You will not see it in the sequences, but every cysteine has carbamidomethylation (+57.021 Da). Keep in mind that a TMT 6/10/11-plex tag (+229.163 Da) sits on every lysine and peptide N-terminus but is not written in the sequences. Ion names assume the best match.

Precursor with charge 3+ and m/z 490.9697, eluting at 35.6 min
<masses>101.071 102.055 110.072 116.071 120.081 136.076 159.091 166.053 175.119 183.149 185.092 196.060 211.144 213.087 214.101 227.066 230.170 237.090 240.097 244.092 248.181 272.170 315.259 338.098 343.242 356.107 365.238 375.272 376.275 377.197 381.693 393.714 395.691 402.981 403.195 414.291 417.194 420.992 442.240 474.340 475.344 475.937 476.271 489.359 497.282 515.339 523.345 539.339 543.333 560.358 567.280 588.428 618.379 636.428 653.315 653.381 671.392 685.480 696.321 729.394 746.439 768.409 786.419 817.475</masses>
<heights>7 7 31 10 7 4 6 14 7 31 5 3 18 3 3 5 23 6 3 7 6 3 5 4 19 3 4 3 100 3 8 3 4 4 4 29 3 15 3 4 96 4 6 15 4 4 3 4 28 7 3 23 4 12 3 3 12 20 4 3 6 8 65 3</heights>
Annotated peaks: 376.275: y1, 475.344: y2, 786.419: b5, 183.149: int PL-CO, 414.291: b2, 543.333: b3, 588.428: y3, 230.170: cleaved tag, 685.480: y4, 343.242: y4++, 211.144: int PL, 671.392: b4, 768.409: b5-H2O, 102.055: imm E, 244.092: int QD, 101.071: imm Q, 315.259: a1, 185.092: int DP-CO, 515.339: a3, 653.381: b4-H2O, 213.087: int DP
Peptide candidates:
1. LAEQDPLVK 0.99
Mods: only the fixed ones
Elemental formula: C61[13C]8H117N13[15N]2O19
Calculated mass: 1469.8859 Da
Error: +0.9 ppm

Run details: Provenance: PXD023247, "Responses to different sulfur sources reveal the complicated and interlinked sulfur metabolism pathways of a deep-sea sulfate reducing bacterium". Sample source (organism): Oceanidesulfovibrio marinus. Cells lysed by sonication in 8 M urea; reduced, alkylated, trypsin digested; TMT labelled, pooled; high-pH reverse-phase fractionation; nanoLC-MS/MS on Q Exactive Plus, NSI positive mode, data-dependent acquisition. Sample details: run type: fraction series; strain: CS1; material: cells. Protease for the digest: trypsin. Measured on Q Exactive Plus (HCD).